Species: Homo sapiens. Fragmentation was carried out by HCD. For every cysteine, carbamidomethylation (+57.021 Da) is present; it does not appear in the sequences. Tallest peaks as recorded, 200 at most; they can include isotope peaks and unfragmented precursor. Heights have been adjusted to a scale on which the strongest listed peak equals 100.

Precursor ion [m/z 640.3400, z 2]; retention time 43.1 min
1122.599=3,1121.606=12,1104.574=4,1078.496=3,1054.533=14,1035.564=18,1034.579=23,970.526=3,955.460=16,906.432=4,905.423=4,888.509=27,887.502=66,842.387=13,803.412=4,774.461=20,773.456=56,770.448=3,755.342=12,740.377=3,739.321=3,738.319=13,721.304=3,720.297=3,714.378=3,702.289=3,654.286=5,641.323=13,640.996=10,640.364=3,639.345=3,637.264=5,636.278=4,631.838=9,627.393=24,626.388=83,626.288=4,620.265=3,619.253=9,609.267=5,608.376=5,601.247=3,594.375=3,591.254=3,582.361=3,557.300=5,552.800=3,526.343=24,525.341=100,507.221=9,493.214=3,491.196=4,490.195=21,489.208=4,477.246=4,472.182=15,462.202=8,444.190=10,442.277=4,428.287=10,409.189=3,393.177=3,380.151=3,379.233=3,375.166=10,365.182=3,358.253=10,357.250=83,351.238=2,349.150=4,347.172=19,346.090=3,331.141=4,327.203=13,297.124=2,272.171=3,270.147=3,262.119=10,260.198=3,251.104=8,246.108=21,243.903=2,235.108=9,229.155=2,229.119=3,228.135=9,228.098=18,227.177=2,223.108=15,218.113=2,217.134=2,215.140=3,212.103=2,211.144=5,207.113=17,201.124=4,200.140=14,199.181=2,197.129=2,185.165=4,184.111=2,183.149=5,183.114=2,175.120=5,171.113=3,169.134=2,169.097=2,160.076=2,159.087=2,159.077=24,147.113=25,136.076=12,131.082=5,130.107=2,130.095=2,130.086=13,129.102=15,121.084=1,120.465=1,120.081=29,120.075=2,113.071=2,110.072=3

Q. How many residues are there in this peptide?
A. Length: 12 residues.

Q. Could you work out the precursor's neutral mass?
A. Neutral mass = 2 × (m/z − 1.00728) = 1278.665 Da.

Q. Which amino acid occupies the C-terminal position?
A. K (lysine).

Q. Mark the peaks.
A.
147.113	y1
260.198	y2
357.250	y3
428.287	y4
525.341	y5
626.388	y6
773.456	y7
887.502	y8
1034.579	y9
1121.606	y10
159.077	b2
246.108	b3
393.177	b4
507.221	b5
654.286	b6
755.342	b7
129.102	y1-H2O
130.086	y1-NH3
608.376	y6-H2O
1104.574	y10-NH3
228.098	b3-H2O
375.166	b4-H2O
489.208	b5-H2O
490.195	b5-NH3
636.278	b6-H2O
637.264	b6-NH3
738.319	b7-NH3
905.423	b9-H2O
131.082	a2
218.113	a3
365.182	a4
169.097	internal PA
183.149	internal PL-CO
207.113	internal SF-CO
211.144	internal PL
235.108	internal SF
262.119	internal FN
270.147	internal TPA
331.141	internal SFN-H2O
349.150	internal SFN
379.233	internal PAPL
409.189	internal FNF
120.081	imm F
121.084	imm F M+1
130.107	y1-H2O M+1
358.253	y3 M+1
491.196	b5-NH3 M+1
526.343	y5 M+1
627.393	y6 M+1
739.321	b7-NH3 M+1
774.461	y7 M+1
888.509	y8 M+1
906.432	b9-H2O M+1

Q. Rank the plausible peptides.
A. TGSFNFTPAPLK
Confidence: firm, 99%

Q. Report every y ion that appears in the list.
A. y1, y2, y3, y4, y5, y6, y7, y8, y9 and y10.